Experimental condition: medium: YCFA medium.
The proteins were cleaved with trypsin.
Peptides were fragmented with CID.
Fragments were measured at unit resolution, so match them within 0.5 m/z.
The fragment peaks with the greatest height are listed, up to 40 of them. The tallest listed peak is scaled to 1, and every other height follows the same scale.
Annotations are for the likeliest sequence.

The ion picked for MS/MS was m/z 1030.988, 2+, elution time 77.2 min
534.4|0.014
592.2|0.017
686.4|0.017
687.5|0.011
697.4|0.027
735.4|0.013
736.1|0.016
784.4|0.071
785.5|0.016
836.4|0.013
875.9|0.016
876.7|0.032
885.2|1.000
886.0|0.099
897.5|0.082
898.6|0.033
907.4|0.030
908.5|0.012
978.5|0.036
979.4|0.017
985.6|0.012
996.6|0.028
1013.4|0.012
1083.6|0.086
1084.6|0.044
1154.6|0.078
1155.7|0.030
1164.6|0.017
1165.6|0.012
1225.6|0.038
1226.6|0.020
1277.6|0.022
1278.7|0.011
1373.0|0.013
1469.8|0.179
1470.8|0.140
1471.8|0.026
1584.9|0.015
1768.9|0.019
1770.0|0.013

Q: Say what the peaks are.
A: 697.4: y6, 784.4: y7, 897.5: y8, 996.6: y9, 1083.6: y10, 1154.6: y11, 1225.6: y12, 1469.8: y14, 885.2: y17(2+), 592.2: b5, 907.4: b8, 978.5: b9, 1277.6: b12, 785.5: y7 iso1, 898.6: y8 iso1, 908.5: b8 iso1, 1084.6: y10 iso1, 1155.7: y11 iso1, 1226.6: y12 iso1, 1278.7: b12 iso1, 1470.8: y14 iso1

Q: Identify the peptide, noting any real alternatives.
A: YEPSDPFAASVISYMQAGK
Est. probability: 0.99

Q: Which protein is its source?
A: Raffinose/stachyose/melibiose transport system substrate-binding protein (SAMN02745229_01877, A0A1M5Z072, Butyrivibrio fibrisolvens), residues 369 to 387.

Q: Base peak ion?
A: The signal at m/z 885.2 corresponds to y17(2+), namely the last 17 residues (PSDPFAASVISYMQAGK), charge 2+.